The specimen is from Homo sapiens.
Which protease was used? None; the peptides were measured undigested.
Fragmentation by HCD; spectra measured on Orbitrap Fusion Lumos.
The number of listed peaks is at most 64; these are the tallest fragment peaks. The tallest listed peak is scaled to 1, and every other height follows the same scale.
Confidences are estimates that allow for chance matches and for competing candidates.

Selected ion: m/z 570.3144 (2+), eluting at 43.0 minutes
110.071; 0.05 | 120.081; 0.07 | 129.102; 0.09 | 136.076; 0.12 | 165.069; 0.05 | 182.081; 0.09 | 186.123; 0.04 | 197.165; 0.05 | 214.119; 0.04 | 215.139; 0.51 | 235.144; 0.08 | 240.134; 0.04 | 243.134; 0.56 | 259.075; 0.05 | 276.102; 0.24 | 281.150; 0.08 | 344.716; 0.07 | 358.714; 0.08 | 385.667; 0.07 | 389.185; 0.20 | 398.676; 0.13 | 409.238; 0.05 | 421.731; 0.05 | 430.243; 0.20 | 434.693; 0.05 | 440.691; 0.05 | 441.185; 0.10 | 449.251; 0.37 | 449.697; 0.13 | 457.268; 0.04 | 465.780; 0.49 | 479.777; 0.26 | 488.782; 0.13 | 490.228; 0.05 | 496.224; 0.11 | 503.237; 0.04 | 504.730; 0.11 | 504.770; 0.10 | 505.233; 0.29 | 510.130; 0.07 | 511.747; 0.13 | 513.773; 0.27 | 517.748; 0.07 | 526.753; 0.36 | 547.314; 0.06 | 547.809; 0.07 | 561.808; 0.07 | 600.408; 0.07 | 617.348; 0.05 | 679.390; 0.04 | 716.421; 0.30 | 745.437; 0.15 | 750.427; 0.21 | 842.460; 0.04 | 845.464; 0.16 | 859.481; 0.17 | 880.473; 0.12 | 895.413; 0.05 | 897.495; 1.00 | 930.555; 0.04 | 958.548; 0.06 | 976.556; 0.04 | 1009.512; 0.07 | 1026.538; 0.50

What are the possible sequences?
IEFARKNVY
ID confidence: very strong

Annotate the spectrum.
y1+	182.08
y2+	281.15
y5+	679.39
y6+	750.43
y7+	897.50
y7++	449.25
y8+	1026.54
y8++	513.77
b2+	243.13
b6+	745.44
b7+	859.48
b7++	430.24
b8+	958.55
b8++	479.78
y7-NH3+	880.47
y8-NH3+	1009.51
y8-H2O++	504.77
b7-NH3+	842.46
b7-NH3++	421.73
a2+	215.14
a8+	930.56
int(NV-CO)	186.12
int(NV)	214.12
imm F	120.08
imm Y	136.08